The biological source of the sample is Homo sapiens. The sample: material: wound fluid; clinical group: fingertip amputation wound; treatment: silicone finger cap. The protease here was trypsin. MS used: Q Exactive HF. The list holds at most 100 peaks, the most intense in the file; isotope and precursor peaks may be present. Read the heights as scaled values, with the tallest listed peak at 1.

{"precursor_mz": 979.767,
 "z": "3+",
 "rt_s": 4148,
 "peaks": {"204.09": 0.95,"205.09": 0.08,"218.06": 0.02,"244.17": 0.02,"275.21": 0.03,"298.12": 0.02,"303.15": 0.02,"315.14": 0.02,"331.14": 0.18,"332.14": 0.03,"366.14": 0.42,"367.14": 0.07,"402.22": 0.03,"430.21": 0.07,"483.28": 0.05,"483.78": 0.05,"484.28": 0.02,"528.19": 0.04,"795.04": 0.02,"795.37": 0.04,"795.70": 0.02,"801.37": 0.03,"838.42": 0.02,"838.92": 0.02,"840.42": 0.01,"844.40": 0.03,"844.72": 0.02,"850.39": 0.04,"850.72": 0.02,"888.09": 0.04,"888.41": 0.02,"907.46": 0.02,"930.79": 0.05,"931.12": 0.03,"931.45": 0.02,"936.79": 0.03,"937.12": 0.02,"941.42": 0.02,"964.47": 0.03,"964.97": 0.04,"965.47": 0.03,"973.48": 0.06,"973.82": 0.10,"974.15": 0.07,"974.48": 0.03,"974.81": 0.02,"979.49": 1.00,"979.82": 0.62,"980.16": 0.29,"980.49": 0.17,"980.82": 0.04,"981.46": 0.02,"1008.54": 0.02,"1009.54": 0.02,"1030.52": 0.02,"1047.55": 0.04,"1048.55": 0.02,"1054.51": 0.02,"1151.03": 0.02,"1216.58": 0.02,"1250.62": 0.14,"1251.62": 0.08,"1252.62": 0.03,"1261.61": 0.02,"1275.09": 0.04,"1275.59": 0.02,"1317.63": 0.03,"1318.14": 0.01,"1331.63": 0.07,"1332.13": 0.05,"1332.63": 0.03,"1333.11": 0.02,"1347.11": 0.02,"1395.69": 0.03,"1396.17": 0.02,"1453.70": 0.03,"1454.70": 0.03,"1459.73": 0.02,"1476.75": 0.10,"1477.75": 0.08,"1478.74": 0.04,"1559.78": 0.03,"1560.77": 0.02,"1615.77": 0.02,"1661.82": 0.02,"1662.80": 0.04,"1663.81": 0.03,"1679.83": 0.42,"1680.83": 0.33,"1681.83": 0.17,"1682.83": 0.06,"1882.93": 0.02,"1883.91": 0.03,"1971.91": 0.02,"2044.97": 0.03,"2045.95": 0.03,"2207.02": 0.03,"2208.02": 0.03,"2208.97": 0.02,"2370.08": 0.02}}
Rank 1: C(+57.02)GLVPVLAENYN(+1460.53)K
P(correct): 90%
Competing matches: none found
Modifications: carbamidomethylation on C1 and an N-glycan of composition HexNAc4Hex4 on N12
Theoretical neutral mass: 2936.2730 Da
Cleavages seen: 3 of 12
Protein: Serotransferrin (TF, P02787)
Order not fixed by the main ion series: C1-G2, P5-K13
Peak annotations: 1047.55 (y9), 218.06 (b2), 331.14 (b3), 430.21 (b4), 1030.52 (y9-17), 303.15 (a3), 402.22 (a4), 204.09 (oxonium HexNAc), 366.14 (oxonium HexHexNAc), 528.19 (oxonium Hex2HexNAc), 840.42 (Y1^2+), 1476.75 (Y0), 1679.83 (Y1), 1882.93 (Y2), 2044.97 (Y3), 2207.02 (Y4), 205.09 (oxonium HexNAc isotope), 332.14 (b3 isotope), 367.14 (oxonium HexHexNAc isotope), 1048.55 (y9 isotope), 1477.75 (Y0 isotope), 1478.74 (Y0 2nd isotope), 1680.83 (Y1 isotope), 1681.83 (Y1 2nd isotope), 1682.83 (Y1 3rd isotope), 2208.02 (Y4 isotope)